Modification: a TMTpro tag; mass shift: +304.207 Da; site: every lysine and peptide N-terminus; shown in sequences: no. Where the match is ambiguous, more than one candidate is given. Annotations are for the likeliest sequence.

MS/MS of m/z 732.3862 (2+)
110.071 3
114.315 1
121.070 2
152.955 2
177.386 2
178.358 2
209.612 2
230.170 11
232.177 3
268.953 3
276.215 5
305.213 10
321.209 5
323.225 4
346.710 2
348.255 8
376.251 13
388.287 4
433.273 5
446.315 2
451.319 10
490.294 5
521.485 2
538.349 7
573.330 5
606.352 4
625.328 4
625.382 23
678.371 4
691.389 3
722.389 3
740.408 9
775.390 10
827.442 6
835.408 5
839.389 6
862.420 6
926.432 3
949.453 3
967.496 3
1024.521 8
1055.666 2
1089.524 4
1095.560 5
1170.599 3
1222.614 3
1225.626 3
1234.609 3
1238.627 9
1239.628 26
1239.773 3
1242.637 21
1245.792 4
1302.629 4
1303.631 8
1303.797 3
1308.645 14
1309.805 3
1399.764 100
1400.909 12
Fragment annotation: 451.32 -> y1, 538.35 -> y2, 625.38 -> y3, 740.41 -> y4, 827.44 -> y5, 376.25 -> b1, 433.27 -> b2, 490.29 -> b3, 839.39 -> b6, 967.50 -> y7-CH4SO, 1024.52 -> y8-CH4SO, 573.33 -> b4-CH4SO, 775.39 -> b6-CH4SO, 862.42 -> b7-CH4SO, 949.45 -> b8-CH4SO, 348.26 -> a1, 305.21 -> intact tag
Candidate: AGGM(ox)SDSSK
Certainty: 99%
Lower-ranked matches: none found
Mods: oxidation on M4
Chemical formula: C47[13C]14H104N12[15N]4O22S
Error: -0.3 ppm
Bond coverage: 8 of 8
Neutral mass: 1462.758 Da
Residues the ladder does not order: none

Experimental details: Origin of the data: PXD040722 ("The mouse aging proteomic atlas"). Organism of origin: Mus musculus. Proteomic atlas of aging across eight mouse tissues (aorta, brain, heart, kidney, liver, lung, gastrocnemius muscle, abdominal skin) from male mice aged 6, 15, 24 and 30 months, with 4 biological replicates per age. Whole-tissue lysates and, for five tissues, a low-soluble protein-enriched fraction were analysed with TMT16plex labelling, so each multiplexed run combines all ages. Proteolysis was carried out with trypsin. MS/MS acquired on Orbitrap Fusion Lumos.